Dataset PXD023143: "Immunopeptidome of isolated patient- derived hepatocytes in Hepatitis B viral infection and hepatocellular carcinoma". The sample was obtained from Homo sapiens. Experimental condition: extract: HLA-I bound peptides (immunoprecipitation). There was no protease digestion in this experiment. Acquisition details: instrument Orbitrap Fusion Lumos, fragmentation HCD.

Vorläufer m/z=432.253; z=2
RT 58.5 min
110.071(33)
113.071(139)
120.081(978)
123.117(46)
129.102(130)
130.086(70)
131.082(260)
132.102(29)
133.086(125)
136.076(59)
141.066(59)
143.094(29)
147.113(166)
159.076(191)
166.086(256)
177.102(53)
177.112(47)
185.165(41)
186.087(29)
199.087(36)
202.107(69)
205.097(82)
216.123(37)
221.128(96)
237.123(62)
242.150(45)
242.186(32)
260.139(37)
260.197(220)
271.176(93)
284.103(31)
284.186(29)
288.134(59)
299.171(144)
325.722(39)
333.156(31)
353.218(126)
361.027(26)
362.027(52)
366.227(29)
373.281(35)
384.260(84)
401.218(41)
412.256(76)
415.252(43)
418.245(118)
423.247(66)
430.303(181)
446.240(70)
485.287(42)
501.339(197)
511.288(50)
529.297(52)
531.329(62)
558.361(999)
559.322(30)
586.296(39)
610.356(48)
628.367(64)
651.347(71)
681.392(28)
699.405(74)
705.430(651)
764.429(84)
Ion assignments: 147.113 (y1); 260.197 (y2); 373.281 (y3); 430.303 (y4); 501.339 (y5); 558.361 (y6); 705.430 (y7); 353.218 (y7(2+)); 159.076 (b2); 129.102 (y1-H2O); 130.086 (y1-NH3); 242.186 (y2-H2O); 141.066 (b2-H2O); 288.134 (b3-H2O); 586.296 (b7-H2O); 131.082 (a2); 423.247 (precursor-H2O(2+)); 177.102 (internal FG-CO); 186.087 (internal GAG); 205.097 (internal FG); 242.150 (internal AGL); 299.171 (internal GAGL); 333.156 (internal FGAG); 120.081 (immonium F)
Top hit: GTFGAGLLK (very strong, 99%)
PTMs: none
Calculated mass: 862.4913 Da
Share of listed intensity explained: 66%
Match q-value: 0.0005
Protein's organism: Homo sapiens
Neutral mass: 862.491 Da